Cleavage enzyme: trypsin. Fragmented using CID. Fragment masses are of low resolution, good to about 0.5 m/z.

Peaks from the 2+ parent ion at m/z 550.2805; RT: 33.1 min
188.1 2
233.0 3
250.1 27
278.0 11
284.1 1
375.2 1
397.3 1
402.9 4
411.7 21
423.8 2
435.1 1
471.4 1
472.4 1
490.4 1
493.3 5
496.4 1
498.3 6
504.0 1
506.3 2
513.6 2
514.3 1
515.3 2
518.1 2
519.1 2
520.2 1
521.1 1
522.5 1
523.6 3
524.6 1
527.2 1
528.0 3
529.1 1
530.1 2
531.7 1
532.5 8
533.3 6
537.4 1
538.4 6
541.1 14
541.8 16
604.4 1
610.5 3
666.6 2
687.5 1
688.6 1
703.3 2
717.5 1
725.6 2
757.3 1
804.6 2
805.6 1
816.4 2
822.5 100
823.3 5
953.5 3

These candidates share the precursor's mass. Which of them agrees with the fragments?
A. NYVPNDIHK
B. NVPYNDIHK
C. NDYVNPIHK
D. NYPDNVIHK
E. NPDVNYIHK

Answer: D, NYPDNVIHK.

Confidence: very high, 99%
Peak assignments:
  250.1 a2+
  278.0 b2+
  402.9 y7-H2O++
  411.7 y7++
  493.3 y8++
  541.1 prec-H2O++
  610.5 y5+
  804.6 y7-H2O+
  822.5 y7+
  953.5 b8+